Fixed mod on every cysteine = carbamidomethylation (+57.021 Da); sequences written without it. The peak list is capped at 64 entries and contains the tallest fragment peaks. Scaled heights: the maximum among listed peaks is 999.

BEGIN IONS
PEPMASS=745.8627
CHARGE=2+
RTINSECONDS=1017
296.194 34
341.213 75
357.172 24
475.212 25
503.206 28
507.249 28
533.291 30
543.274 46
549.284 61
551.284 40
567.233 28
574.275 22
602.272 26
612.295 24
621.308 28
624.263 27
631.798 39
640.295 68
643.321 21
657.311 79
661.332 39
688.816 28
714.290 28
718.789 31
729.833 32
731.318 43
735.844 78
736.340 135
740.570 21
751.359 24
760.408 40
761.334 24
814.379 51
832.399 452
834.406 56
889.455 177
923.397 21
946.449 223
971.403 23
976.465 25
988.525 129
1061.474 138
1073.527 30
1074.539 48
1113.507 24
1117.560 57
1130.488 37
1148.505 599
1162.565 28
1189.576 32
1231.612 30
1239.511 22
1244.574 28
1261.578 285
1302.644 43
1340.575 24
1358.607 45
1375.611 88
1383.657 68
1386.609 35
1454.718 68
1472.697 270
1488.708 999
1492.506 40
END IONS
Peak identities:
m/z 889.455: y8
m/z 988.525: y9
m/z 1117.560: y10
m/z 1302.644: y12
m/z 731.318: b7
m/z 760.408: y7
m/z 1231.612: y11
m/z 533.291: y5
m/z 714.290: b7-NH3
m/z 503.206: b5
m/z 602.272: b6
m/z 475.212: a5
m/z 574.275: a6
m/z 643.321: y12-NH3 2+
Leading candidate: STANEVEVQVEGTK
ID confidence: probable
Error: -10.2 ppm; Bonds covered: 7 of 13; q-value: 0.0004; Species: Periconia digitata; Neutral mass: 1489.711 Da; Order taken from the database: S1-T2, V8-Q9, V10-K14

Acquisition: Species of origin: Periconia digitata. Sample details: strain: Y3 (CNCM I-4278); material: mycelium. Protease used: trypsin. Instrument = timsTOF Pro.